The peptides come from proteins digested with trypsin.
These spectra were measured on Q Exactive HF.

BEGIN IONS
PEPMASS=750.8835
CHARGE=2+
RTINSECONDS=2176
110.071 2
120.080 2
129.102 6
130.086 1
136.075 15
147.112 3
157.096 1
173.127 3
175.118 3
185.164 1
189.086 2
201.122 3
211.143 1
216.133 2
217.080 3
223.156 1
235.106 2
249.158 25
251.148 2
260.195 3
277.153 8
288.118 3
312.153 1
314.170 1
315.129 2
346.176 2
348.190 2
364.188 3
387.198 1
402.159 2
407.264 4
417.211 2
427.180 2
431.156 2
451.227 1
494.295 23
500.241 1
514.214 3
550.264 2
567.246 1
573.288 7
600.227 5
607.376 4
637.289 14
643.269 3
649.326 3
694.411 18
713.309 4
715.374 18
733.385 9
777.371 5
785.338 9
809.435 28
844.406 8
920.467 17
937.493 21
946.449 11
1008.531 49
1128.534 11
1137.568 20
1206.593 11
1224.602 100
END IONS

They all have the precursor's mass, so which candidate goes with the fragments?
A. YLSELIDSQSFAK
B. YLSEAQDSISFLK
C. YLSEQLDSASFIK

The answer is B, YLSEAQDSISFLK.

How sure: 99%
Ions assigned: Imm-F = 120.08; y1-H2O = 129.10; y1-NH3 = 130.09; Imm-Y = 136.08; y1 = 147.11; internal LS-CO = 173.13; internal SE-CO = 189.09; internal LS = 201.12; internal SE = 217.08; internal SF = 235.11; a2 = 249.16; y2 = 260.20; b2 = 277.15; internal SEA = 288.12; internal AQD = 315.13; b3-H2O = 346.18; internal ISF = 348.19; b3 = 364.19; internal AQDS = 402.16; y3 = 407.26; y4 = 494.30; y5 = 607.38; y6 = 694.41; y7 = 809.44; y8-NH3 = 920.47; y8 = 937.49; y9 = 1008.53; y10 = 1137.57; y11-H2O = 1206.59; y11 = 1224.60